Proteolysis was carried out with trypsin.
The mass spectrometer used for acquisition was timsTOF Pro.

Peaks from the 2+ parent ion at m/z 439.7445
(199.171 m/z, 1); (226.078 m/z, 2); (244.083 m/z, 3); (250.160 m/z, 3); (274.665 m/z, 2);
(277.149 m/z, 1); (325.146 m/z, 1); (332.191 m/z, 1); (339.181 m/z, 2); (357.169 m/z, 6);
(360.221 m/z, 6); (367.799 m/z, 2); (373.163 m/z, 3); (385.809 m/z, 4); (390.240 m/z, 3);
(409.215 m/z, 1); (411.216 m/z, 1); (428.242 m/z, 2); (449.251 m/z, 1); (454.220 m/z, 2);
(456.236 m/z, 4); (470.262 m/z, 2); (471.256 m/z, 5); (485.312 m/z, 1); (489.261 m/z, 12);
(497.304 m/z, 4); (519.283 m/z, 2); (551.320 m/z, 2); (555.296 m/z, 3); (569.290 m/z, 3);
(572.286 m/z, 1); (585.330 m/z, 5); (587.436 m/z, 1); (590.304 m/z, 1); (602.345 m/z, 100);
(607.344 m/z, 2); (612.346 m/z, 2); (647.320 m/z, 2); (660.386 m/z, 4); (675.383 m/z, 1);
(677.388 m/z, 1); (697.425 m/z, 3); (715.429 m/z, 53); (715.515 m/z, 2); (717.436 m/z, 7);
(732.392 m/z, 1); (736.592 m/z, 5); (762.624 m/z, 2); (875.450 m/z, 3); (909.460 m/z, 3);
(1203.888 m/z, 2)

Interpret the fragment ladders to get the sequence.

Precursor: m/z 439.7445; charge: 2+; neutral mass: 877.474 Da.

y ions read from the C-terminal end; the starting point is water plus a proton (19.018):
y 360.221: +341.203 = a gap, not read here
y 489.261: +129.040 = E
y 602.345: +113.084 = L/I
y 715.429: +113.084 = L/I
Gap between the last y ion and the whole peptide (MH+): 163.05 = Y

b ions read from the N-terminal end; the starting point is a proton (1.007):
b2 277.149: +276.142 = possibly L/I + Y (order not shown)
b3 390.240: +113.091 = L/I
b4 519.283: +129.043 = E
b6 732.392: +213.109 = possibly G + R, or N + V (order not shown)
Whole peptide (MH+, less water) minus the last b ion: 128.08 = K

These steps get as far as YLLE[gap 213.109]K, leaving the gaps open. Any L could be I.

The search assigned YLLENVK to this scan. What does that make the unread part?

Gap 213.109 -> NV (213.111)
The peptide's calculated mass is 877.491 Da.

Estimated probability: 99%
Explained peaks: b2 (277.149) | y3 (360.221) | b3 (390.240) | y4-H2O (471.256) | y4 (489.261) | b4 (519.283) | y5-NH3 (585.330) | y5 (602.345) | y6-H2O (697.425) | y6 (715.429) | b6 (732.392)